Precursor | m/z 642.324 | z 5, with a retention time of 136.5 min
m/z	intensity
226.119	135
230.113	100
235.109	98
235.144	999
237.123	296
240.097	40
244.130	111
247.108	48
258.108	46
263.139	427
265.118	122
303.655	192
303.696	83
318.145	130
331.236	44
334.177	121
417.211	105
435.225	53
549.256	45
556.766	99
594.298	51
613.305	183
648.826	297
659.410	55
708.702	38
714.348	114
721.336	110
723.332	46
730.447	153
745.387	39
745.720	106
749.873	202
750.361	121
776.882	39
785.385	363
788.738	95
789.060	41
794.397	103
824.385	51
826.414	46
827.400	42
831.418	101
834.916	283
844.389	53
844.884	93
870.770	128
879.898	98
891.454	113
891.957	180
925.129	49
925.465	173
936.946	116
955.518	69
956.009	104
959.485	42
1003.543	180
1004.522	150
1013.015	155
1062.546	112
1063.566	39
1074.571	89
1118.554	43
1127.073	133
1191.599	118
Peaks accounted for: 331.236 (y3 +LAK), 659.410 (y6 +SLQ), 730.447 (y7 +A), 556.766 (y11(2+)), 613.305 (y12(2+) +L), 648.826 (y13(2+) +A), 714.348 (y14(2+) +M), 749.873 (y15(2+) +A), 785.385 (y16(2+) +A), 834.916 (y17(2+) +V), 891.454 (y18(2+) +I), 955.518 (y19(2+) +K), 1013.015 (y20(2+) +D), 1062.546 (y21(2+) +V), 708.702 (y21(3+)), 794.397 (y23(3+) +EQ), 870.770 (y25(3+) +TQ), 925.129 (y26(3+) +Y), 263.139 (b2 +VY), 334.177 (b3 +A), 435.225 (b4 +T), 827.400 (b7 +YTQ), 776.882 (y16-17(2+)), 826.414 (y17-17(2+)), 1004.522 (y20-17(2+)), 417.211 (b4-18), 235.144 (a2), 230.113 (TQ internal), 235.109 (YA internal), 237.123 (TY-28 internal), 240.097 (QE-18 internal), 244.130 (DK internal), 247.108 (TY-18 internal), 258.108 (QE internal), 265.118 (TY internal), 891.957 (y18(2+) M+1)
Call: VYATYTQEQVDKIVAAMALAGSEASLQLAK plus a calcium ion in place of two protons (+37.947 Da), site not determined
P(correct): 90%
Neutral mass: 3206.584 Da

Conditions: The material is from Streptococcus mutans serotype C. Bligh and Dyer protein extraction, trypsin/Lys-C digestion, nanoLC on C18 with a 260 min gradient, Q Exactive HF Orbitrap, label-free, data-dependent acquisition. Sample details: material: cytoplasmic membrane; medium: Terleckyj defined medium; genotype: wild type. Digestion protease: trypsin. Recorded on Q Exactive HF.